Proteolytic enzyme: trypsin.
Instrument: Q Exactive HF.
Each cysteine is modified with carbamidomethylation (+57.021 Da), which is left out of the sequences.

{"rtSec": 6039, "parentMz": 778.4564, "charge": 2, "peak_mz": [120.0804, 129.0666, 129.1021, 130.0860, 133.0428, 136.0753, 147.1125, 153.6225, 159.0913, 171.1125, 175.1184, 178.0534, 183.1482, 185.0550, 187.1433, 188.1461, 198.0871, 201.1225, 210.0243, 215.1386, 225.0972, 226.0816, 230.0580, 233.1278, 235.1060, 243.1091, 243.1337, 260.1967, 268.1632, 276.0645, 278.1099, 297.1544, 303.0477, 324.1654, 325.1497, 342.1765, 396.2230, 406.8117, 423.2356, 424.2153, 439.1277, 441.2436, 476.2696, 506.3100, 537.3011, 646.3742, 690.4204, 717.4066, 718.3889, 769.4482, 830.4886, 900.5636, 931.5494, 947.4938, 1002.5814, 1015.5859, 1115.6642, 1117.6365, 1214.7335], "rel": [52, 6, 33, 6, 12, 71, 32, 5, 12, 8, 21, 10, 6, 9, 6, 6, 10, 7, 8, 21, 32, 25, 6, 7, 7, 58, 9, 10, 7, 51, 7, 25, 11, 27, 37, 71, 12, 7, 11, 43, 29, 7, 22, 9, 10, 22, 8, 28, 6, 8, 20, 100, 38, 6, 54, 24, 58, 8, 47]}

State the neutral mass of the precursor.
A neutral mass of 1554.898 Da follows from (m/z − 1.00728) × 2.

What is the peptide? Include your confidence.
* QNVVLATIAGLSELK: 99%

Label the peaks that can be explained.
342.18 (b3), 1115.66 (y11), 243.11 (b2), 1002.58 (y10), 1214.73 (y12), 424.22 (b4-NH3), 931.55 (y9), 325.15 (b3-NH3), 129.10 (y1-H2O), 225.10 (b2-H2O), 147.11 (y1), 717.41 (y7), 324.17 (b3-H2O), 226.08 (b2-NH3), 646.37 (y6), 476.27 (y4), 215.14 (internal TI), 830.49 (y8), 423.24 (b4-H2O), 260.20 (y2), 537.30 (b5-NH3), 243.13 (internal EL), 171.11 (internal GL), 769.45 (parent-H2O²⁺), 201.12 (internal LS), 441.24 (b4), 130.09 (y1-NH3), 187.14 (internal TI-CO), 129.07 (internal AG)

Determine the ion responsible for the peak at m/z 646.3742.
The annotation at m/z 646.3742 is y6, which stands for the last 6 residues (GLSELK), charge 1+.